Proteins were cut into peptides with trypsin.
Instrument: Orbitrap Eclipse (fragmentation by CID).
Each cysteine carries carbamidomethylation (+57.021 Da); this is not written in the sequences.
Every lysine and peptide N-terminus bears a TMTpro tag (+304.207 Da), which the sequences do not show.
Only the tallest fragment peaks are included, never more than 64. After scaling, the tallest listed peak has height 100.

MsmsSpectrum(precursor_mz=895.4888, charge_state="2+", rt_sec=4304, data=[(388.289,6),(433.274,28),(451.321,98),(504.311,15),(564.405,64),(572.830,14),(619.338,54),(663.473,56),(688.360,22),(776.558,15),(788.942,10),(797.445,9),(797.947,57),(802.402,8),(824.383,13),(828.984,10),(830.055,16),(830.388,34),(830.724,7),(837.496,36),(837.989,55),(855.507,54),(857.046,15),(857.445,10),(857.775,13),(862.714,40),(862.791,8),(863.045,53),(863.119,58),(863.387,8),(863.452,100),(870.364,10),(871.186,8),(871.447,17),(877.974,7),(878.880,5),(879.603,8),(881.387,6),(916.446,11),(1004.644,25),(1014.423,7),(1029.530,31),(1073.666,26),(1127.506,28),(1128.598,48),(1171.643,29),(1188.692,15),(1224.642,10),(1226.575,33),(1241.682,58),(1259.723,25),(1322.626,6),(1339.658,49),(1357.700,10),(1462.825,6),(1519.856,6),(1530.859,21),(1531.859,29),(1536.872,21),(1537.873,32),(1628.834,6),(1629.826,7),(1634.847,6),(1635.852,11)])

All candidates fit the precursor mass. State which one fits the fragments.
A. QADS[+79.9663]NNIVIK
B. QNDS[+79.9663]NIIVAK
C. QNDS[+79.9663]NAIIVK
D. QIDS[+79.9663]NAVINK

Candidate A. Matched ions (b and y): 14 for A, 4 for B, 8 for C and 4 for D.

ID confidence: 0.99
Assigned peaks: b1 at 433.27, y1 at 451.32, b2 at 504.31, y2 at 564.41, b3 at 619.34, y3 at 663.47, b4-H3PO4 at 688.36, y4 at 776.56, b5-H3PO4 at 802.40, b6-H3PO4 at 916.45, y6 at 1004.64, b6 at 1014.42, b7-H3PO4 at 1029.53, y7-H3PO4 at 1073.67, b7 at 1127.51, b8-H3PO4 at 1128.60, y7 at 1171.64, y8-H3PO4 at 1188.69, b8 at 1226.58, b9-H3PO4 at 1241.68, y9-H3PO4 at 1259.72, b9-NH3 at 1322.63, b9 at 1339.66, y9 at 1357.70